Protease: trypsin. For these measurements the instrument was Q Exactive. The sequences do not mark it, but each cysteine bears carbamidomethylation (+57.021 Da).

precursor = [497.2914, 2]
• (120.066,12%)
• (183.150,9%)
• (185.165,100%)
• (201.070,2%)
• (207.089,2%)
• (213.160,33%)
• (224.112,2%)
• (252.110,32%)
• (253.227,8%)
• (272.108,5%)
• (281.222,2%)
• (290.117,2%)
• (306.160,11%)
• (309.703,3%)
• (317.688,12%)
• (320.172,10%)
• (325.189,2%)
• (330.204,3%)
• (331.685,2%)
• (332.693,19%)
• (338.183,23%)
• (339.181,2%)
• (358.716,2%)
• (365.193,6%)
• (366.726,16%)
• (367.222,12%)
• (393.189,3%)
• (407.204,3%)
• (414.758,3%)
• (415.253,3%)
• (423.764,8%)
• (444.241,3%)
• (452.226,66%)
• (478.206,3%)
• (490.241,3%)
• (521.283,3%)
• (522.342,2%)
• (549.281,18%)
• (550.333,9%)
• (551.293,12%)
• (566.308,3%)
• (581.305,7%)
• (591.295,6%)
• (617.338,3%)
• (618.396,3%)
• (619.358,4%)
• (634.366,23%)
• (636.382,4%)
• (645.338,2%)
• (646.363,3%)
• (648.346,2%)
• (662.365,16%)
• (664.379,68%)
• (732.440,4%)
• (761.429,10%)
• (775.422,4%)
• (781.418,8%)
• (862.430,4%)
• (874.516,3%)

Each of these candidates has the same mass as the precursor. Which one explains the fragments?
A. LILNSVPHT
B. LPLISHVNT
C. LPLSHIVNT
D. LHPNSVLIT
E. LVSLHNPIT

Answer: E
b and y ion matches: 2 for A, 2 for B, 2 for C, 5 for D and 11 for E.

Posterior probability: 0.99
Peaks accounted for: 120.066 [y1] | 185.165 [a2] | 213.160 [b2] | 252.110 [int HN] | 320.172 [int SLH-18] | 325.189 [int NPI] | 330.204 [y3] | 332.693 [b6(2+)] | 338.183 [int SLH] | 339.181 [y6-17(2+)] | 365.193 [int LHN] | 444.241 [y4] | 452.226 [int SLHN] | 522.342 [a5] | 550.333 [b5] | 581.305 [y5] | 636.382 [a6] | 646.363 [b6-18] | 664.379 [b6] | 761.429 [b7] | 781.418 [y7] | 874.516 [b8]